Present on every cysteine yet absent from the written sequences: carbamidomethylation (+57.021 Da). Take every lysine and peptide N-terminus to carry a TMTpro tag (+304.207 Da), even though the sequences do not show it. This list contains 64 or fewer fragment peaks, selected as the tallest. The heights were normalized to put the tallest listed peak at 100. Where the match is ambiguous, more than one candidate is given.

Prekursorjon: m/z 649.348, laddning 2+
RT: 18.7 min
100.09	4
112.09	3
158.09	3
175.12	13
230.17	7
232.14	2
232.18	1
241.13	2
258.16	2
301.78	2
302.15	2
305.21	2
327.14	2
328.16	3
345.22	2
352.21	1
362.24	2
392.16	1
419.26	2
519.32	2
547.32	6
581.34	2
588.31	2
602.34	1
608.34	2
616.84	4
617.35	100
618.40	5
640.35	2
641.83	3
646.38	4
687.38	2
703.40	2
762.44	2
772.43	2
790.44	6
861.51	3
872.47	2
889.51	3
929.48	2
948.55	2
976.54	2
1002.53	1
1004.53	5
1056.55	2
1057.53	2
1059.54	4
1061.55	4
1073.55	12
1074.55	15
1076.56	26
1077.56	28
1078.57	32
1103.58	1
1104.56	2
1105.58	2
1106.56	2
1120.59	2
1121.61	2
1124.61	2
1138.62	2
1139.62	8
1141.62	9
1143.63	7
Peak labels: 175.12: y1; 362.24: b1; 419.26: b2; 547.32: b3; 646.38: b4; 703.40: b5; 790.44: b6; 889.51: b7; 976.54: b8; 158.09: y1-NH3; 258.16: y2-CH4SO; 392.16: y3-NH3; 588.31: y6-CH4SO; 687.38: y7-CH4SO; 772.43: b6-H2O; 519.32: a3; 762.44: a6; 861.51: a7; 617.35: precursor-CH4SO²⁺; 112.09: R-NH3 immonium; 305.21: tag ion
Ranked matches:
1. GGQVGSVSM[+15.9949]R (prob. 90%)
Modifications: oxidation on M9
Bonds covered: 9 of 9
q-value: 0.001

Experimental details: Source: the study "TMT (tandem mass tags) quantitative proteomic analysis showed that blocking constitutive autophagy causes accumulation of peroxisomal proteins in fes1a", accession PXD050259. Organism(s): Arabidopsis thaliana. Experimental condition: material: seedlings; medium: MS solid medium. Proteins were subjected to digestion with trypsin. Spectra were recorded on Q Exactive HF using HCD fragmentation.